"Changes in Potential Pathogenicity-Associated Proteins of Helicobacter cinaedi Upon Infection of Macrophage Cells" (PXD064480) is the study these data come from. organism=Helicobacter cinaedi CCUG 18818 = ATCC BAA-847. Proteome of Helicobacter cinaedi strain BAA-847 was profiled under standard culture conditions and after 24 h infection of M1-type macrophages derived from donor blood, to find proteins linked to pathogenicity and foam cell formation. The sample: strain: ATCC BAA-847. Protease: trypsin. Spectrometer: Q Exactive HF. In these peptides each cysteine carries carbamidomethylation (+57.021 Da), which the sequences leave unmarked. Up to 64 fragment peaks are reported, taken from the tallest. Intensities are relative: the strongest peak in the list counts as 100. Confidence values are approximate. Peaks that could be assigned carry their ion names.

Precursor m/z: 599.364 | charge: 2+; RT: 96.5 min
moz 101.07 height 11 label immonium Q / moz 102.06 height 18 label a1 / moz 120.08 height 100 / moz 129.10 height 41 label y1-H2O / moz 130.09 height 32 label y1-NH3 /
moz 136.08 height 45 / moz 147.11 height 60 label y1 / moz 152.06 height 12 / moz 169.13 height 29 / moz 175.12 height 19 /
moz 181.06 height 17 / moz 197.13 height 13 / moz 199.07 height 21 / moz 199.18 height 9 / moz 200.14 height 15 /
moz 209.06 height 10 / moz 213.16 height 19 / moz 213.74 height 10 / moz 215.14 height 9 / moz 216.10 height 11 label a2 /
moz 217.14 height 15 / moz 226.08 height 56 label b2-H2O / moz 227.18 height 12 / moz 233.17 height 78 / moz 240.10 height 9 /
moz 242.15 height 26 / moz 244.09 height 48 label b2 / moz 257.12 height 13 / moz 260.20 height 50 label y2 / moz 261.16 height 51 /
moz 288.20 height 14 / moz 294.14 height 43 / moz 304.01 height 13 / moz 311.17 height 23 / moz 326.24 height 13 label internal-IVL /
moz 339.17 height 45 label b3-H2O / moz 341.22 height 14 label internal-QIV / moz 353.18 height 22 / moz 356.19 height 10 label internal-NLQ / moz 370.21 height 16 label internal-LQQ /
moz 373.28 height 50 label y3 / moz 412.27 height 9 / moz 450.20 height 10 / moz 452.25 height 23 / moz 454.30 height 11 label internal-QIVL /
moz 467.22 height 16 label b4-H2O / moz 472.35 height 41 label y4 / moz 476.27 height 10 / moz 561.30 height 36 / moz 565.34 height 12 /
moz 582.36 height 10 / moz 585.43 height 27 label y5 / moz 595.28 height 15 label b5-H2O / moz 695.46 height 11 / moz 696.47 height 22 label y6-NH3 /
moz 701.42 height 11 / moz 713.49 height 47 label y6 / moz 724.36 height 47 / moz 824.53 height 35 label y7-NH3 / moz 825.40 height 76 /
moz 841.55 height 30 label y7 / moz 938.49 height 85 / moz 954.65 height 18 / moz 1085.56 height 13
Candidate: ENLQQIVLLK, probability 99%
Calculated mass: 1196.7129 Da
Bonds covered: 8 of 9
Protein: Uncharacterized protein (HCBAA847_2074, A0AAI8MPI0)
Residues: 50-59
Organism: Helicobacter cinaedi
Residues whose order the peaks leave open: E1-N2